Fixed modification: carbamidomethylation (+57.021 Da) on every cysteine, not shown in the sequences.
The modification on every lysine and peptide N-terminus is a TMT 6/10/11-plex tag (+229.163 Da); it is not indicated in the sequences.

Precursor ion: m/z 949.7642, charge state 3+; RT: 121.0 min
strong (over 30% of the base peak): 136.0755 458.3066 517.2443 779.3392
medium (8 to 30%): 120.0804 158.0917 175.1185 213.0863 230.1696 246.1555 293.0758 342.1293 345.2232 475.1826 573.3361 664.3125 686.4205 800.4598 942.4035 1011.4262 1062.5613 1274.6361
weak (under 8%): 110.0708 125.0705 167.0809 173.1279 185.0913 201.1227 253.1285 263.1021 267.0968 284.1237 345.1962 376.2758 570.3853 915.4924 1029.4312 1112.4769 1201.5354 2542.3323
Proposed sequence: DGDFDYSTVDDNPDFDNLDIVAR, almost certain
Calculated mass: 2846.2722 Da
Explained intensity: 86%
Cleavages seen: 16 of 22
Observed mass: 2846.271 Da
Residues the ladder does not order: G2-D3, T8-N12, P13-D14
Peak annotations: 175.1185 = y1, 246.1555 = y2, 345.2232 = y3, 458.3066 = y4, 573.3361 = y5, 686.4205 = y6, 800.4598 = y7, 915.4924 = y8, 1062.5613 = y9, 1274.6361 = y11, 345.1962 = b1, 517.2443 = b3, 664.3125 = b4, 779.3392 = b5, 942.4035 = b6, 1029.4312 = b7, 158.0917 = y1-NH3, 1011.4262 = b7-H2O, 1112.4769 = b8-H2O, 173.1279 = internal-TV-CO, 185.0913 = internal-PD-CO, 201.1227 = internal-TV, 213.0863 = internal-PD, 263.1021 = internal-DF, 475.1826 = internal-PDFD, 120.0804 = F immonium, 136.0755 = Y immonium, 230.1696 = whole tag

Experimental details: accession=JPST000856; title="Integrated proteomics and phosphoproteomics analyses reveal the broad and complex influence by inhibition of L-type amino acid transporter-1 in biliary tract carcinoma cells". Source species: Homo sapiens. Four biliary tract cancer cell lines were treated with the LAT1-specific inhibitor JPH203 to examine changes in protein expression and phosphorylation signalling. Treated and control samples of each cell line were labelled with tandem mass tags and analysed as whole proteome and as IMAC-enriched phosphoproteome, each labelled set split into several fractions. Recorded for this sample: strain: KKU-100; material: biliary tract cancer cells; extract: whole proteome. Proteolysis: trypsin. The measurements were made on Q Exactive.